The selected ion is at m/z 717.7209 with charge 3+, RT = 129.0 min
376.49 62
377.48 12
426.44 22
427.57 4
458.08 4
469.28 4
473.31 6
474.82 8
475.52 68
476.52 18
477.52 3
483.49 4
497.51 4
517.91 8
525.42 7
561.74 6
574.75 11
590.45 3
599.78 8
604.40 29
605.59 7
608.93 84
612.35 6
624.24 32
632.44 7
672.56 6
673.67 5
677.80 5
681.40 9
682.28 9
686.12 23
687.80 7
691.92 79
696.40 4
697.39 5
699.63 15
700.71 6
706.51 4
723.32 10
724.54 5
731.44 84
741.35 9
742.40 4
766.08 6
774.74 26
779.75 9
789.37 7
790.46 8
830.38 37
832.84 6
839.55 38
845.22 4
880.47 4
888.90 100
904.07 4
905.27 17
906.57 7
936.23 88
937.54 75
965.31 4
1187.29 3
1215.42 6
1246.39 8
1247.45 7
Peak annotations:
y1 +K(+229.16) 376.49
y2 +V 475.52
y5 +VSE 790.46
y6 +D 905.27
b5 789.37
b9++ 574.75
b10++ +V 624.24
b11++ +D 681.40
b15++ 888.90
y3 or b3 604.40
y13++ or b13++ 774.74
y1 iso1 377.48
y2 iso1 476.52
Candidates:
1. (+229.16)-TWSQGFPGGVDVSEVK(+229.16) (prob. 0.90)
Modifications: a TMT 6/10/11-plex tag on the N-terminus and a TMT 6/10/11-plex tag on K16; Formula: C92[13C]8H153N21[15N]2O29; Theoretical neutral mass: 2150.1414 Da; Precursor error: -0.2 ppm; Matched intensity: 34%; From protein: TOM1-like protein 1 (TOM1L1, O75674); Precursor neutral mass: 2150.141 Da

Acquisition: Organism: Homo sapiens. Sample conditions: run type: fraction series; material: hiPSC-derived pancreatic endocrine cells and adult pancreatic islets (mixed in TMT pool); extract: basic pH reversed-phase peptide fraction. Peptides were generated by digestion with trypsin. Acquisition: CID on Orbitrap Fusion. Fragment masses are of low resolution, good to about 0.5 m/z.